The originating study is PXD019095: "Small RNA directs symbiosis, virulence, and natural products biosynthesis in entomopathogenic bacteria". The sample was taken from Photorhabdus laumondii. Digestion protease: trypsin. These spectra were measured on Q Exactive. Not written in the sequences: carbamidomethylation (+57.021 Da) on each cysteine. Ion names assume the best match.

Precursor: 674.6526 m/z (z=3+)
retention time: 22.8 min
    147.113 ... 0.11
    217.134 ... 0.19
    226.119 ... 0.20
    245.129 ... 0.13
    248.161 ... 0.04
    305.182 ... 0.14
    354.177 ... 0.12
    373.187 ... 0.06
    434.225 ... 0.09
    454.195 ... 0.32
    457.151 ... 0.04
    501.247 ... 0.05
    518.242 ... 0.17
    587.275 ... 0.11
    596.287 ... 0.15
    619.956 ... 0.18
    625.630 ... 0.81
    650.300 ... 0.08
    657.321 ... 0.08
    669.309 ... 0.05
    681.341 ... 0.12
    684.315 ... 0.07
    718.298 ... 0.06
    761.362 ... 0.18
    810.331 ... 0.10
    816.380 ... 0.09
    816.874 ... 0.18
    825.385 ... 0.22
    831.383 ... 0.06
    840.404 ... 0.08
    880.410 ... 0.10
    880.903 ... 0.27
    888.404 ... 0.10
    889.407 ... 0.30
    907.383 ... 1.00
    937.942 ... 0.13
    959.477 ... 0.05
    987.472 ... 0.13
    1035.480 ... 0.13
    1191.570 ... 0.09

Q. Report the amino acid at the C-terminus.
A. Residue: lysine (K).

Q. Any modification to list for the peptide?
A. Nope.

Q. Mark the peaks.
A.
ion	m/z
y1	147.113
y2	248.161
y3	305.182
y4	434.225
y6	650.300
y7	810.331
y8	907.383
y8^2	454.195
y9	1035.480
y9^2	518.242
y11	1191.570
y11^2	596.287
y13^2	681.341
y14^2	761.362
y15^2	825.385
y16^2	889.407
y17^2	937.942
y17^3	625.630
b2	245.129
b3	373.187
b4	501.247
b6	718.298
b7	831.383
b8	888.404
b9	987.472
y15-18^2	816.380
y15-17^2	816.874
y16-18^2	880.410
y16-17^2	880.903
a2	217.134
a9	959.477
internal-PQ	226.119
internal-PQQ	354.177
internal-PQQCGI	684.315

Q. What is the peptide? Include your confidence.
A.
1. FPQQCGIGVKPCSEEGTK - 0.99